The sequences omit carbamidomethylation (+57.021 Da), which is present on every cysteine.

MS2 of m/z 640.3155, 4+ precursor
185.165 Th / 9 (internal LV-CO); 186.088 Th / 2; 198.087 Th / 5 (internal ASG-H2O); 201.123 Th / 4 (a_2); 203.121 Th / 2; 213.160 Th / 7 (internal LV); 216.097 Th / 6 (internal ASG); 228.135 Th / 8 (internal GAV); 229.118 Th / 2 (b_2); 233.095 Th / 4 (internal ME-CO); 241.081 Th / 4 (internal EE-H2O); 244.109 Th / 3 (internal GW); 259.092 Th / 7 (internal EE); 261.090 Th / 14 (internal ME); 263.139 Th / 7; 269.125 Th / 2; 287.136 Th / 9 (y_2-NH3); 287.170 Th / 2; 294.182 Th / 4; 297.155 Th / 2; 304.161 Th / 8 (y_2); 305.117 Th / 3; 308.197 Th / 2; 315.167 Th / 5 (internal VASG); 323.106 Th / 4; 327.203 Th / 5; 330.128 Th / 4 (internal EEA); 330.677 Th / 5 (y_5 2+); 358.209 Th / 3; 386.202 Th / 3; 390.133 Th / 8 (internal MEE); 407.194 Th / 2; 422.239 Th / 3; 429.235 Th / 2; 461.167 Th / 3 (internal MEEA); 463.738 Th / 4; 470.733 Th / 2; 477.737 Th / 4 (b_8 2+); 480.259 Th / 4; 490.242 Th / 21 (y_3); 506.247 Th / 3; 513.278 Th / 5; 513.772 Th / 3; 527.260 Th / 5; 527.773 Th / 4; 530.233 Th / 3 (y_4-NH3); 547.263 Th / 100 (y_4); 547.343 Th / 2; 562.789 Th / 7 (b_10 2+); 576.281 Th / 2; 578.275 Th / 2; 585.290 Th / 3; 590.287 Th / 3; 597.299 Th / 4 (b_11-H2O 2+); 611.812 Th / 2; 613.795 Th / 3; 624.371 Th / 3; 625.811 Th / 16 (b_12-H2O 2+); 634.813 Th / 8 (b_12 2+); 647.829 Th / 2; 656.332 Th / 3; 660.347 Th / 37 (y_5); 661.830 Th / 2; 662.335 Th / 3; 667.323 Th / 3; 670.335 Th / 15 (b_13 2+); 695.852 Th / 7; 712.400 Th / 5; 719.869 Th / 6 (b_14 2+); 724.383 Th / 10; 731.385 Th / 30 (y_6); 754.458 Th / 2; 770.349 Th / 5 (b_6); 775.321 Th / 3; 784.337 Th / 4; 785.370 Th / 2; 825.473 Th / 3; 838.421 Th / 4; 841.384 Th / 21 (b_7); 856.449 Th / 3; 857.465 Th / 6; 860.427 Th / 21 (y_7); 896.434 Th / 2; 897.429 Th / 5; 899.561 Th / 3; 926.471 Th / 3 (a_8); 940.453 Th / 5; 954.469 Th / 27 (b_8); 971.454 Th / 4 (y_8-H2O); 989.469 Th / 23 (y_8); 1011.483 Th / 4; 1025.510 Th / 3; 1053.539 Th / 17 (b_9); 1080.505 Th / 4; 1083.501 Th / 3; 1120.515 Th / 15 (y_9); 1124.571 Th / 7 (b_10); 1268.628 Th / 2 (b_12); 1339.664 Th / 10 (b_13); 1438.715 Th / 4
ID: IDQFHEALVASGAVMEEALGWER
How sure: 0.99
Modified residues: none | Molecular formula: C113H172N30O36S | Theoretical neutral mass: 2557.2271 Da | Bond coverage: 16 of 22 | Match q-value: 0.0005 | Species: Psylliodes chrysocephalus | Measured neutral mass: 2557.233 Da

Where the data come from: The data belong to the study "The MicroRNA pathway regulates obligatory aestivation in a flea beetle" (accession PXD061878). This one is from Psylliodes chrysocephalus. Experimental condition: material: whole body, adult females (pool of 4). Digestion of the proteins employed trypsin. Data were collected with HCD fragmentation on Q Exactive.